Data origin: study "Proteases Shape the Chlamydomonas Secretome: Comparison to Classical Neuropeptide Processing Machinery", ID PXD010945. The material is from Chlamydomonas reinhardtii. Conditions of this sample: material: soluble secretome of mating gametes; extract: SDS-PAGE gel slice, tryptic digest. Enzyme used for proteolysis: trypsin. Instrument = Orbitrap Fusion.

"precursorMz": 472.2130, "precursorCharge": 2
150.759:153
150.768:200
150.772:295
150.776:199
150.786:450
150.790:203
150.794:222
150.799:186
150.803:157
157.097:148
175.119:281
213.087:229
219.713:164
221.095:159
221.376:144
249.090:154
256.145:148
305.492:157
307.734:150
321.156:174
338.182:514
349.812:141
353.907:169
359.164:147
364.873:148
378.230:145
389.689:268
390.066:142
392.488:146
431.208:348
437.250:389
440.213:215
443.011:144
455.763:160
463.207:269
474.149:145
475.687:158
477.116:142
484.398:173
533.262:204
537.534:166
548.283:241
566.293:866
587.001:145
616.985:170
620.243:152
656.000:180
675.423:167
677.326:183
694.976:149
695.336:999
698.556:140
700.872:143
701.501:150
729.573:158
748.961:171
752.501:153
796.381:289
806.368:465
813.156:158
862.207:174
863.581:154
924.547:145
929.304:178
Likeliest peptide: M[+15.9949]TEEVYR
Confidence in the match: 0.99
Not ruled out: none
Precursor mass error: -0.2 ppm | Matched intensity: 36% | Bond coverage: 6 of 6 | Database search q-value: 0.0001 | Source protein: phosphoribosylformylglycinamidine synthase (CHLRE_08g364800v5, A8J3Y6) | Protein positions: 229-235 | Taxon: Chlamydomonas reinhardtii | Neutral mass: 942.411 Da
What each peak is: y5 695.336, y4 566.293, y2 338.182, y3 437.250, y6 796.381, y1 175.119, precursor-H2O++ 463.207, y6-H2O++ 389.689, y4-H2O 548.283, precursor-CH4SO++ 440.213, y5-H2O 677.326, y2-NH3 321.156, a2 221.095, b2 249.090